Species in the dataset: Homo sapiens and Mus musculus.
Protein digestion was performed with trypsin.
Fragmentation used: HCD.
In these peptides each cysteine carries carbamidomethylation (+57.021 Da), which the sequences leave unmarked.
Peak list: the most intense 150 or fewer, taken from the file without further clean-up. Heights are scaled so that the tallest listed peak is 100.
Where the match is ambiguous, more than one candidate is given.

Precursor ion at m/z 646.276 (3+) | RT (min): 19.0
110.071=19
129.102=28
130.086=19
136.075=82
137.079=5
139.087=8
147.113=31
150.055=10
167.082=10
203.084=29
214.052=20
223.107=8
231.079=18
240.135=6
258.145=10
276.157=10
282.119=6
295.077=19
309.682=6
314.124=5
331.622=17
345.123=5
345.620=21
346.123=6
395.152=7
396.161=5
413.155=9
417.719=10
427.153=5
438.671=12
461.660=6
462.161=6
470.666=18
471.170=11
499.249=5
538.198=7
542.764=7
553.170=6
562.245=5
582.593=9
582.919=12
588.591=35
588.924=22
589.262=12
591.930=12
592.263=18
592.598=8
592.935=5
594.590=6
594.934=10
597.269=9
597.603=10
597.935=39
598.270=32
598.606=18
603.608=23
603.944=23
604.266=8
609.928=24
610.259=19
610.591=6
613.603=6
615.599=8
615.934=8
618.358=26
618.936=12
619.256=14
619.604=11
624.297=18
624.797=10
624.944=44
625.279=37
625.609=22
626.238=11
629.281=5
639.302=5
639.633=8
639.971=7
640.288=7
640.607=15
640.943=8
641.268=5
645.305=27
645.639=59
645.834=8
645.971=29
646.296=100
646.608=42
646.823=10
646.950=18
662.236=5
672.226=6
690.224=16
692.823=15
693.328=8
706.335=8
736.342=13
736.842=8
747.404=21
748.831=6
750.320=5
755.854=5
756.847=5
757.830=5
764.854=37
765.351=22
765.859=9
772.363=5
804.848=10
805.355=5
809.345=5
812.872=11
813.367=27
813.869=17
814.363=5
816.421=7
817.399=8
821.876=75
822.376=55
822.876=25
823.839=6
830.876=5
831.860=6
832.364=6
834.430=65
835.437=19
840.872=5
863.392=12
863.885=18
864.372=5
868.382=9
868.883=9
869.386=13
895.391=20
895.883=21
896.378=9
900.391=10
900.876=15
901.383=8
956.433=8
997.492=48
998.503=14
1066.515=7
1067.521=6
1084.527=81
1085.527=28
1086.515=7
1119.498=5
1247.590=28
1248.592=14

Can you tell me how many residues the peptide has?
16 residues long.

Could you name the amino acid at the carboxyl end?
K, that is, lysine.

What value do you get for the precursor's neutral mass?
(m/z − 1.00728) × 3 = 1935.806 Da.

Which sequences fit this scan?
* M[Oxidation]M[Oxidation]NGSHYSYSESRVEK [0.99]

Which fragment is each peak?
ion	m/z
y_1	147.113
y_2	276.157
y_5	618.358
y_5²⁺	309.682
y_6	747.404
y_7	834.430
y_7²⁺	417.719
y_8	997.492
y_8²⁺	499.249
y_9	1084.527
y_9²⁺	542.764
y_10	1247.590
y_10²⁺	624.297
y_11²⁺	692.823
y_12²⁺	736.342
y_13²⁺	764.854
y_14²⁺	821.876
y_15²⁺	895.391
b_2	295.077
b_5	553.170
b_6	690.224
b_6²⁺	345.620
b_7²⁺	427.153
b_8²⁺	470.666
y_1-H2O	129.102
y_1-NH3	130.086
y_2-H2O	258.145
y_7-H2O	816.421
y_7-NH3	817.399
y_9-H2O	1066.515
y_13-H2O²⁺	755.854
y_14-H2O²⁺	812.872
y_14-NH3²⁺	813.367
y_15-CH4SO²⁺	863.392
b_2-CH4SO	231.079
b_3-CH4SO	345.123
b_6-CH4SO	626.238
b_6-H2O	672.226
b_8-H2O²⁺	461.660
b_8-NH3²⁺	462.161
a_6	662.236
p-CH4SO³⁺	624.944
p-NH3³⁺	640.607
int(GSH)	282.119
int(NGSH)	396.161
H immonium	110.071
Y immonium	136.075
Y immonium 13C	137.079
b_6²⁺ 13C	346.123
b_8²⁺ 13C	471.170
y_10²⁺ 13C	624.797
p-CH4SO³⁺ 13C	625.279
p-CH4SO³⁺ 13C2	625.609
p-NH3³⁺ 13C	640.943
y_11²⁺ 13C	693.328
y_12²⁺ 13C	736.842
y_13²⁺ 13C	765.351
y_13²⁺ 13C2	765.859
y_14-NH3²⁺ 13C	813.869
y_14-NH3²⁺ 13C2	814.363
y_14²⁺ 13C	822.376
y_14²⁺ 13C2	822.876
y_7 13C	835.437
y_8 13C	998.503
y_9-H2O 13C	1067.521
y_9 13C	1085.527
y_10 13C	1248.592

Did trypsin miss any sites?
The peptide has 1, after R13.